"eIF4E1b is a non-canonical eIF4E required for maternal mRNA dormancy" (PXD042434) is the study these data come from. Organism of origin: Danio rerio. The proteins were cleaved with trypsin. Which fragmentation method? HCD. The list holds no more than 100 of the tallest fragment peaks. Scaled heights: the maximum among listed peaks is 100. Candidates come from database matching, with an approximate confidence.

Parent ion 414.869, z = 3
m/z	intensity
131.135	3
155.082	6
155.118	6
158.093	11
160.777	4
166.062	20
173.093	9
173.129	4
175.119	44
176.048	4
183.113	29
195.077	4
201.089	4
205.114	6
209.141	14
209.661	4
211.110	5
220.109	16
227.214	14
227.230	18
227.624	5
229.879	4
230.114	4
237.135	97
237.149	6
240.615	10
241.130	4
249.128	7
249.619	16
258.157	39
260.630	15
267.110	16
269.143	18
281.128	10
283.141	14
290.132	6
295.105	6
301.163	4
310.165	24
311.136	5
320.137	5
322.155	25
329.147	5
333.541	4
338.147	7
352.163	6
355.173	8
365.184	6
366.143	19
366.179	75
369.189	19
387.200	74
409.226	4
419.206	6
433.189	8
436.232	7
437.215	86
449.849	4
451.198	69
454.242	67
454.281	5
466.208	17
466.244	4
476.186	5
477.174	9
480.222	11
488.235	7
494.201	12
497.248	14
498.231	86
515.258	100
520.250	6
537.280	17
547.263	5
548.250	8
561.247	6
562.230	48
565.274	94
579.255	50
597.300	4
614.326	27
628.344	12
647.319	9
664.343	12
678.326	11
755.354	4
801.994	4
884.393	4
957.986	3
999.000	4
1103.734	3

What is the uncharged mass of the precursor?
Computed: 1241.585 Da. Method: (m/z − 1.00728) × 3.

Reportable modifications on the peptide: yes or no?
Yes, this peptide carries oxidation on M9.

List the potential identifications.
VHEAQVQEM(ox)R
Confidence: 99%

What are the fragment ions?
y1-NH3 158.09, EA-CO internal 173.09, y1 175.12, EA internal 201.09, a2 209.14, b2 237.14, y2-CH4SO 258.16, HE internal 267.11, y4-H2O^2 281.13, b5^2 283.14, y4^2 290.13, EAQ-H2O internal 311.14, HEA-H2O internal 320.14, y2 322.16, EAQ internal 329.15, HEA internal 338.15, b3 366.18, y3-CH4SO 387.20, b4-H2O 419.21, y3-H2O 433.19, b4 437.22, y3 451.20, HEAQ internal 466.21, y4-CH4SO 515.26, a5 537.28, b5-H2O 547.26, b5-NH3 548.25, y4-H2O 561.25, y4-NH3 562.23, b5 565.27, y4 579.26, y5-CH4SO 614.33, b6-NH3 647.32, b6 664.34, y5 678.33